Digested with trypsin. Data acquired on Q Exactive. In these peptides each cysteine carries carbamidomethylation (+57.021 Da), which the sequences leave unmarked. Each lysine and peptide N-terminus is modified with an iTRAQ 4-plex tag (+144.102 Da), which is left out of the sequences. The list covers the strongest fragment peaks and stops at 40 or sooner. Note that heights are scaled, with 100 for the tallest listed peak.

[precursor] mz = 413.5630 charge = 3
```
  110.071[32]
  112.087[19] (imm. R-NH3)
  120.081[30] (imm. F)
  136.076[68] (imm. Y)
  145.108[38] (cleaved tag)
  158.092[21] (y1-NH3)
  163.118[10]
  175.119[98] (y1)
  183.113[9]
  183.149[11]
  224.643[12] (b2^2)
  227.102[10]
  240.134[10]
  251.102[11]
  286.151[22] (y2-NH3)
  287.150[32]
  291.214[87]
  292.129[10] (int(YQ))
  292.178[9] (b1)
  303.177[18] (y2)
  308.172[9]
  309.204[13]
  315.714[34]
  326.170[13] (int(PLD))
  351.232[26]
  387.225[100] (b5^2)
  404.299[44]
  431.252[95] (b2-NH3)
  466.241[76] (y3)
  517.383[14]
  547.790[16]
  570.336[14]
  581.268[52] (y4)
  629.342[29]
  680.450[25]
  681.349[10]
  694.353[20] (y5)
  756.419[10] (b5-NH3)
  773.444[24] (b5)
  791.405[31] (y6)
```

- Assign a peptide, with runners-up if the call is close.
  #1 FRPLDYQR 0.99

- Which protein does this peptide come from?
  Thiamine-triphosphatase (Thtpa, Q8JZL3), residues 201 to 208.

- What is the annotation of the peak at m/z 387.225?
  m/z 387.225 corresponds to b5^2, i.e. the first 5 residues (FRPLD), charge 2+.

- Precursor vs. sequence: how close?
  The calculated m/z equals 413.5636; accordingly, the error equals -1.4 ppm.

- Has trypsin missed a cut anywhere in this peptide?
  Count: 0.